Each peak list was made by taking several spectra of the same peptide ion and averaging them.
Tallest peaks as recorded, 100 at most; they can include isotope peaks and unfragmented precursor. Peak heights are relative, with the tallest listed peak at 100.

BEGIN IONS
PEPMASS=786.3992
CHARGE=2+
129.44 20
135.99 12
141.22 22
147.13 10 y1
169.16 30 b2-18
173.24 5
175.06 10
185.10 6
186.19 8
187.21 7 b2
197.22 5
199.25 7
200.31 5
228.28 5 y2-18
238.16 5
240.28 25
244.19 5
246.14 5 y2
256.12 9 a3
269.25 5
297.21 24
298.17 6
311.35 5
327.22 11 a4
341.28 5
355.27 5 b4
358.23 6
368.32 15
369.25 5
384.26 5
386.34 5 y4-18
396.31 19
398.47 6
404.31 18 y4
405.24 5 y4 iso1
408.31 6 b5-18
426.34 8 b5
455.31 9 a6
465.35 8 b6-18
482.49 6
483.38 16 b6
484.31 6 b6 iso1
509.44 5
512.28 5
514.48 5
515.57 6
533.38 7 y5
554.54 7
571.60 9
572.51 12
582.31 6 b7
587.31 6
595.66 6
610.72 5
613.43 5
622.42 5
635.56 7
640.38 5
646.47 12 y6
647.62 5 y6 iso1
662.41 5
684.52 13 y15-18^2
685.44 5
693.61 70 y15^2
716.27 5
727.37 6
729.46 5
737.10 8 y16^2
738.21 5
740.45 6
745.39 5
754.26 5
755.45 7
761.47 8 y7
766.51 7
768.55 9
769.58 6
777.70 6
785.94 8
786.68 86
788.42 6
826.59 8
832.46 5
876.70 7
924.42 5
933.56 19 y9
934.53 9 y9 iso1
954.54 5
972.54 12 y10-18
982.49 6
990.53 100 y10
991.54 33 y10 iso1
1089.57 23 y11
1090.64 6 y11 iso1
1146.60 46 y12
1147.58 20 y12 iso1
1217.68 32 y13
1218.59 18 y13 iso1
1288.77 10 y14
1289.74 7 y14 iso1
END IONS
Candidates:
1) VSPAAGVGGDDLEGTVK (prob. 0.99)
Modified residues: none | Theoretical neutral mass: 1570.7839 Da | Backbone bonds with an ion: 14 of 16

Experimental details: Material from Zea mays was analysed. Fragmentation type: HCD. Fragments were measured at unit resolution, so match them within 0.5 m/z.